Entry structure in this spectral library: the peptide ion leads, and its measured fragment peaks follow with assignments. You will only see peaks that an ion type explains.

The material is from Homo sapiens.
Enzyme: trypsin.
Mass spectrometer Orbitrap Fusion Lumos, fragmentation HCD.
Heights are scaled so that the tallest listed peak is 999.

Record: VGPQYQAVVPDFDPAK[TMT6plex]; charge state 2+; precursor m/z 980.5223
120.082 39 imm F
136.076 46 imm Y
226.120 158 int(PQ)
230.171 343 tag ion
283.140 126 int(GPQ)
376.278 309 y1
382.206 76 b4
389.183 88 int(PQY)
446.204 55 int(GPQY)
517.242 56 int(PQYQ)
544.368 999 y3
545.273 58 b5
659.393 52 y4
806.474 119 y5
843.435 73 b8
845.435 46 y13-NH3^2
1018.543 756 y7
1117.615 128 y8
1216.668 102 y9
1287.691 70 y10
Certainty: confident